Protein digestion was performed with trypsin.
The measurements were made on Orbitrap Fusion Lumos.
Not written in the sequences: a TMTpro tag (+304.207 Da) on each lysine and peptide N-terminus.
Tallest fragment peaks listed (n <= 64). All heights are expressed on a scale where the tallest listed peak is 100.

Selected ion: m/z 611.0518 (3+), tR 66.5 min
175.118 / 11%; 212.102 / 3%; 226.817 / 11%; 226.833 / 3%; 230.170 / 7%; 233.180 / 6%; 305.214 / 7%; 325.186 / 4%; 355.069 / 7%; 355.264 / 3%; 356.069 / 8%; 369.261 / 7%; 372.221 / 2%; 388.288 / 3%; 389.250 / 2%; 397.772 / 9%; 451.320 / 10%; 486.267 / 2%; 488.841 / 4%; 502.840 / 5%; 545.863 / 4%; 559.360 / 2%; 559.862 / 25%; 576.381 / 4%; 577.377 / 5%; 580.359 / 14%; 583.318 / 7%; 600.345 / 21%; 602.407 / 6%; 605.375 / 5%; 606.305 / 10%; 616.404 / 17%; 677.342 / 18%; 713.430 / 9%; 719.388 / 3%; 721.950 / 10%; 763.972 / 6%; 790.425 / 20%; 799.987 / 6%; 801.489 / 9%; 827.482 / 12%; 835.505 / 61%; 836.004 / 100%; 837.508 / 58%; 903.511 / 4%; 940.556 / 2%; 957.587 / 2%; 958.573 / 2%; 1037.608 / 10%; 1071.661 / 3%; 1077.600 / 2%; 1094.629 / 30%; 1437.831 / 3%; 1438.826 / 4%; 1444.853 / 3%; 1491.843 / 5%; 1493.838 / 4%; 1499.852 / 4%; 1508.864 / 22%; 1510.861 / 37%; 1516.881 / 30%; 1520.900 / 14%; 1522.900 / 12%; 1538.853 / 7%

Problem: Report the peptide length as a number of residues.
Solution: It contains 11 residues.

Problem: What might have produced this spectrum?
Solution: KGPLNLPNLTR - almost certain, 99%

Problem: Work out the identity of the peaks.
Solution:
| m/z | ion |
|---|---|
| 175.118 | y(1) |
| 305.214 | cleaved tag |
| 325.186 | int(PLN) |
| 369.261 | b(1)++ |
| 372.221 | y(3)-NH3 |
| 389.250 | y(3) |
| 397.772 | b(2)++ |
| 486.267 | y(4)-NH3 |
| 502.840 | b(4)++ |
| 559.862 | b(5)++ |
| 583.318 | y(5)-NH3 |
| 600.345 | y(5) |
| 605.375 | precursor-NH3+++ |
| 616.404 | b(6)++ |
| 713.430 | y(6) |
| 721.950 | b(8)++ |
| 940.556 | y(8) |
| 1037.608 | y(9) |
| 1077.600 | y(10)-NH3 |
| 1094.629 | y(10) |

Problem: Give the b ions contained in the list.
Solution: b1, b2, b4, b5, b6 and b8.